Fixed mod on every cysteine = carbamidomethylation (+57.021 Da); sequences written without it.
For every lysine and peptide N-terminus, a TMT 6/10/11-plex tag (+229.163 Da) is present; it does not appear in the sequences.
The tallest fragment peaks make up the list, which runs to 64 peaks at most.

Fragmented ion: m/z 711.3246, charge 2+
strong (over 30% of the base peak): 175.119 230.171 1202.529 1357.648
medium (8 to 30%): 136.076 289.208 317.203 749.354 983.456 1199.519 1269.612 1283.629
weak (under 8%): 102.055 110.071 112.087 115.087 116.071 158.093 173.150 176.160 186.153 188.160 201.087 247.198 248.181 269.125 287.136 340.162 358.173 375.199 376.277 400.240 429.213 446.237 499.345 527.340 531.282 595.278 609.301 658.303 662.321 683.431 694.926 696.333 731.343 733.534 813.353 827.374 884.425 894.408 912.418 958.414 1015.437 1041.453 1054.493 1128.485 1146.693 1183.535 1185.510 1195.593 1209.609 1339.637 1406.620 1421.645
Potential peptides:
1. SM[Oxidation]MMSYAAER	likely
2. SMM[Oxidation]MSYAAER	unlikely
The site of the modification is ambiguous.
Explained peaks (first sequence):
- E immonium, 102.055
- R-NH3 immonium, 112.087
- Y immonium, 136.076
- y1-NH3, 158.093
- y1, 175.119
- tag ion, 230.171
- y2-NH3, 287.136
- a1, 289.208
- b1, 317.203
- y3-NH3, 358.173
- y3, 375.199
- b2-CH4SO, 400.240
- y4-NH3, 429.213
- y4, 446.237
- b3-CH4SO, 531.282
- b3, 595.278
- y5, 609.301
- b4-CH4SO, 662.321
- y6, 696.333
- b5-CH4SO, 749.354
- b5, 813.353
- y7, 827.374
- b6-CH4SO, 912.418
- y8, 958.414
- b7-CH4SO, 983.456
- y9-CH4SO, 1041.453
- b8-CH4SO, 1054.493
- b9-CH4SO, 1183.535
- parent, 1421.645

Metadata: The analysed material came from Homo sapiens. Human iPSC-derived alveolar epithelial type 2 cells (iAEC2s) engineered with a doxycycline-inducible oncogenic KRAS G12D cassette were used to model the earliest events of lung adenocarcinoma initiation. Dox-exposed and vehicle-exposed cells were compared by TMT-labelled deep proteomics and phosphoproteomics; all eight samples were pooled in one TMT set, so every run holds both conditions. The protease here was trypsin. For these measurements the instrument was Q Exactive HF-X. The software merged each recognised isotope cluster into one peak at charge 1.